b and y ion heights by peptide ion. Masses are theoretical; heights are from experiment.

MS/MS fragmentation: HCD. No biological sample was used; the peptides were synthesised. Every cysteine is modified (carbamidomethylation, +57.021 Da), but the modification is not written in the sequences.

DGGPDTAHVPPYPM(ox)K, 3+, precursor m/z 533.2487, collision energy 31
147.113 | 12 [y1]
173.056 | 42 [b2]
230.077 | 15 [b3]
294.148 | 4 [y2]
326.162 | 5 [y5(2+)]
374.689 | 100 [y6(2+)]
376.154 | 5 [b8(2+)]
391.201 | 42 [y3]
492.752 | 3 [y8(2+)]
554.264 | 5 [y4]
578.795 | 9 [y10(2+)]
614.242 | 2 [b7]
636.308 | 12 [y11(2+)]
651.317 | 26 [y5]
684.834 | 24 [y12(2+)]
713.345 | 16 [y13(2+)]
741.856 | 4 [y14(2+)]
748.370 | 100 [y6]
751.301 | 16 [b8]
847.438 | 5 [y7]
984.497 | 3 [y8]

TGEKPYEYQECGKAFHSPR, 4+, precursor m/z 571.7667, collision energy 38
159.076 | 38 [b2]
175.119 | 47 [y1]
248.635 | 19 [y4(2+)]
272.172 | 54 [y2]
288.119 | 16 [b3]
357.688 | 7 [y6(2+)]
359.204 | 86 [y3]
416.214 | 11 [b4]
421.735 | 7 [y7(2+)]
450.246 | 26 [y8(2+)]
496.263 | 63 [y4]
513.267 | 12 [b5]
530.261 | 54 [y9(2+)]
594.783 | 28 [y10(2+)]
623.618 | 7 [y15(3+)]
643.331 | 67 [y5]
658.812 | 9 [y11(2+)]
676.330 | 38 [b6]
714.368 | 100 [y6]
728.337 | 15 [y18(3+)]
740.344 | 19 [y12(2+)]
805.373 | 68 [b7]
842.463 | 15 [y7]
886.396 | 12 [y14(2+)]
899.485 | 33 [y8]
934.923 | 26 [y15(2+)]
968.436 | 15 [b8]
1059.515 | 23 [y9]
1188.558 | 11 [y10]

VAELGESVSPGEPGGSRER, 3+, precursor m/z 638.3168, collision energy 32
171.113 | 33 [b2]
175.119 | 12 [y1]
300.155 | 26 [b3]
379.699 | 8 [y7(2+)]
521.257 | 23 [y10(2+)]
564.773 | 30 [y11(2+)]
614.307 | 13 [y12(2+)]
657.823 | 45 [y13(2+)]
722.345 | 19 [y14(2+)]
750.856 | 100 [y15(2+)]
758.390 | 9 [y7]
807.398 | 28 [y16(2+)]
871.919 | 28 [y17(2+)]
907.437 | 50 [y18(2+)]
1041.507 | 4 [y10]

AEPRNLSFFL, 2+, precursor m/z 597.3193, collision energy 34
132.102 | 20 [y1]
201.087 | 14 [b2]
279.170 | 51 [y2]
341.188 | 2 [b6(2+)]
384.704 | 3 [b7(2+)]
454.241 | 3 [b4]
681.368 | 8 [b6]
740.398 | 5 [y6]
768.400 | 38 [b7]
915.468 | 100 [b8]
993.552 | 36 [y8]
1062.537 | 19 [b9]

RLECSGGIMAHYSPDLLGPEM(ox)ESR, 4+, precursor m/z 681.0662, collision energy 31
175.119 | 10 [y1]
262.151 | 9 [y2]
382.666 | 51 [y6(2+)]
391.194 | 6 [y3]
411.177 | 44 [y7(2+)]
467.719 | 9 [y8(2+)]
538.229 | 11 [y4]
606.784 | 15 [b11(2+)]
653.313 | 5 [b18(3+)]
667.272 | 12 [y5]
688.316 | 19 [b12(2+)]
731.832 | 48 [b13(2+)]
760.341 | 5 [b7]
821.346 | 55 [y7]
837.872 | 100 [b15(2+)]
873.425 | 6 [b8]
894.414 | 62 [b16(2+)]
934.430 | 5 [y8]
950.956 | 9 [b17(2+)]
979.467 | 9 [b18(2+)]
1075.502 | 7 [b10]
1212.561 | 5 [b11]

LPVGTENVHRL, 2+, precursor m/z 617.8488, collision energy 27
132.102 | 4 [y1]
211.144 | 17 [b2]
288.203 | 6 [y2]
310.213 | 6 [b3]
367.234 | 3 [b4]
425.262 | 7 [y3]
463.246 | 7 [y8(2+)]
512.780 | 14 [y9(2+)]
552.301 | 21 [b10(2+)]
561.307 | 100 [y10(2+)]
638.373 | 7 [y5]
767.416 | 5 [y6]
810.436 | 3 [b8]
868.464 | 8 [y7]
925.485 | 37 [y8]
1024.553 | 26 [y9]
1121.606 | 5 [y10]

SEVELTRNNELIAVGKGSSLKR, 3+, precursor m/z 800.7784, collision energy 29
175.119 | 33 [y1]
217.082 | 31 [b2]
316.150 | 11 [b3]
388.243 | 11 [y7(2+)]
416.754 | 28 [y8(2+)]
445.193 | 10 [b4]
466.288 | 23 [y9(2+)]
501.806 | 28 [y10(2+)]
503.330 | 3 [y4]
522.259 | 6 [b9(2+)]
558.348 | 13 [y11(2+)]
586.781 | 52 [b10(2+)]
590.362 | 7 [y5]
614.890 | 5 [y12(2+)]
643.323 | 33 [b11(2+)]
647.383 | 55 [y6]
699.865 | 12 [b12(2+)]
735.383 | 10 [b13(2+)]
775.478 | 19 [y7]
832.500 | 100 [y8]
871.505 | 3 [y16(2+)]
922.029 | 7 [y17(2+)]
931.568 | 33 [y9]
978.571 | 8 [y18(2+)]
1002.605 | 47 [y10]
1043.092 | 8 [y19(2+)]
1049.561 | 4 [b20(2+)]
1092.627 | 6 [y20(2+)]
1113.608 | 8 [b21(2+)]
1115.690 | 14 [y11]
1172.554 | 32 [b10]
1228.774 | 4 [y12]
1285.638 | 33 [b11]
1398.722 | 12 [b12]
1469.759 | 13 [b13]
1568.828 | 6 [b14]
1625.849 | 5 [b15]